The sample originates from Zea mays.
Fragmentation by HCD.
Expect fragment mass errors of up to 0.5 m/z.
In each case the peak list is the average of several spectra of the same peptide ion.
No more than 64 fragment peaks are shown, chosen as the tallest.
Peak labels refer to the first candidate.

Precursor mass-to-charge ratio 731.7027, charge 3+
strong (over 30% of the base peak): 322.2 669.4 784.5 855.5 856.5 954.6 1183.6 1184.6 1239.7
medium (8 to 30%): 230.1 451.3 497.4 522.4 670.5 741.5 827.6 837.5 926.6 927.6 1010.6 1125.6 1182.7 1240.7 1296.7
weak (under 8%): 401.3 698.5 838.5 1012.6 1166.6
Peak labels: y2 at 322.2, y3 at 451.3, y4 at 522.4, y5 at 669.4, y6 at 784.5, y8 at 1010.6, y9 at 1125.6, y10 at 1182.7, y11 at 1239.7, y13^2 at 698.5, b4 at 497.4, b6 at 741.5, b8 at 855.5, b9 at 954.6, b12 at 1183.6, b13 at 1296.7, b8-H2O at 837.5, b12-NH3 at 1166.6, a9 at 926.6, b16-H2O^2 or a8 at 827.6, y5 13C at 670.5, b8 13C at 856.5, b12 13C at 1184.6, y11 13C at 1240.7
Possible identities:
- RILNDEGGVGGDIIDFAEFR: high
Molecular formula: C96H149N27O32
Theoretical neutral mass: 2192.0862 Da
Share of listed intensity explained: 94%
Cleavages seen: 14 of 19
Source protein: Photosystem I assembly factor PSA3, chloroplastic (PSA3, B4FSG1)
Protein's organism: Zea mays